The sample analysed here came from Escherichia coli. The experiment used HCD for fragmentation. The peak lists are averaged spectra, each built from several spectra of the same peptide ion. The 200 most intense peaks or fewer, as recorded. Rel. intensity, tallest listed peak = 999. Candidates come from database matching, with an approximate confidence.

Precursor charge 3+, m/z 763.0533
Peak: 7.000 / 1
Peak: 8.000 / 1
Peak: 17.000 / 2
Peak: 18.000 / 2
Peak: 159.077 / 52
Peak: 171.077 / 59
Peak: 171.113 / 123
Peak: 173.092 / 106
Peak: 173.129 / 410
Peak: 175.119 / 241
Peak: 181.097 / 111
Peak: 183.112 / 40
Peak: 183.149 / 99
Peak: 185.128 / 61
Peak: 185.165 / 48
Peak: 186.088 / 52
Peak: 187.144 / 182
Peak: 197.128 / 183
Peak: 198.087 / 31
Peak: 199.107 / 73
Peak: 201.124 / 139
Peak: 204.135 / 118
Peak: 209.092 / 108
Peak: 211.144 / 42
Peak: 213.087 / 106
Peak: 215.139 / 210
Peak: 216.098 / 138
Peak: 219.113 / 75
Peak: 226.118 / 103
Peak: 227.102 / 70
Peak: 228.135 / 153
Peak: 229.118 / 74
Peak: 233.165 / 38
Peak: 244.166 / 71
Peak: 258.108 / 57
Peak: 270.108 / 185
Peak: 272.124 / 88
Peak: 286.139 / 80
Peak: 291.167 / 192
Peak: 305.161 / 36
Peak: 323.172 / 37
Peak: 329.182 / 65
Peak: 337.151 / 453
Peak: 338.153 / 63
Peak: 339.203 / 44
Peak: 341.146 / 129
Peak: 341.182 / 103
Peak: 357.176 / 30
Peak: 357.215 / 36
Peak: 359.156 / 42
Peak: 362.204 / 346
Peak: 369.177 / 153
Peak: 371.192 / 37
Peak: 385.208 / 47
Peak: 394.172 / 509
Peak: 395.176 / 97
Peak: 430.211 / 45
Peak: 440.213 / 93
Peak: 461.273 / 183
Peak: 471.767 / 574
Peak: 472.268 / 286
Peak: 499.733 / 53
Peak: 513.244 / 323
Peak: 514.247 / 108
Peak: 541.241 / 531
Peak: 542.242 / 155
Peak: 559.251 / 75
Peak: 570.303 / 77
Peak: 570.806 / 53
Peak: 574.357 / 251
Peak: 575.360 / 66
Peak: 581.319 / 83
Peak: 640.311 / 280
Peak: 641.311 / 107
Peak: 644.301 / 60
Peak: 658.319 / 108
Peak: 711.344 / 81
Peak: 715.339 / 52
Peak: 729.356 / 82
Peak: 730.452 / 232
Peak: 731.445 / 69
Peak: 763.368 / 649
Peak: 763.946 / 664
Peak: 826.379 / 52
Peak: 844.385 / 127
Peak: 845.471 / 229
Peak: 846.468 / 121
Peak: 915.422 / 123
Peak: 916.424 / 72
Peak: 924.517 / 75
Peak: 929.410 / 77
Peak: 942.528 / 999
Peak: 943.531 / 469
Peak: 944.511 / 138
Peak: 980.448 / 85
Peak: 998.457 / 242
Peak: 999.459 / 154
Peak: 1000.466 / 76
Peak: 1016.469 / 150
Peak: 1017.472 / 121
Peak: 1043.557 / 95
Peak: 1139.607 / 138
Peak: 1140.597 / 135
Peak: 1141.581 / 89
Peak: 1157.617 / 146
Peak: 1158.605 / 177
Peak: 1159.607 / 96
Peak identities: 204.135 is y2 | 291.167 is y3 | 362.204 is y4 | 461.273 is y5 | 574.357 is y6 | 730.452 is y8 | 845.471 is y9 | 942.528 is y10 | 471.767 is y10^2 | 1158.605 is y12 | 227.102 is b2 | 559.251 is b5 | 658.319 is b6 | 729.356 is b7 | 844.385 is b8 | 915.422 is b9 | 1016.469 is b10 | 173.092 is y4-NH3^2 | 357.215 is y8-NH3^2 | 924.517 is y10-H2O | 1141.581 is y12-NH3 | 209.092 is b2-H2O | 337.151 is b3-H2O | 394.172 is b4-H2O | 541.241 is b5-H2O | 640.311 is b6-H2O | 711.344 is b7-H2O | 826.379 is b8-H2O | 998.457 is b10-H2O | 199.107 is a2 | 159.077 is int. AS | 171.113 is int. VA | 186.088 is int. QG | 187.144 is int. TI-CO | 197.128 is int. TI-H2O | 198.087 is int. ASG-H2O | 201.124 is int. IN(deam)-CO | 213.087 is int. PN(deam) | 215.139 is int. TI | 216.098 is int. ASG | 226.118 is int. PQ | 229.118 is int. IN(deam) | 258.108 is int. ADA | 270.108 is int. PN(deam)G | 272.124 is int. N(deam)GV | 286.139 is int. VAD | 357.176 is int. VADA | 359.156 is int. ADAT | 369.177 is int. PN(deam)GV | 385.208 is int. N(deam)GVL | 430.211 is int. PQGF | 338.153 is b3-H2O+i | 395.176 is b4-H2O+i | 472.268 is y10^2+i | 542.242 is b5-H2O+i | 575.360 is y6+i | 641.311 is b6-H2O+i | 731.445 is y8+i | 846.468 is y9+i | 916.424 is b9+i | 943.531 is y10+i | 999.459 is b10-H2O+i | 1000.466 is b10-H2O+2i | 1017.472 is b10+i | 1159.607 is y12+i
Match: EPQGFVADATIN(deam)TPN(deam)GVLVASGK
P(correct): 0.99
Next best: none in contention
Modifications: deamidation on N12 and deamidation on N15; Calculated mass: 2286.1380 Da; Cleavages seen: 16 of 22; Protein's organism: Escherichia coli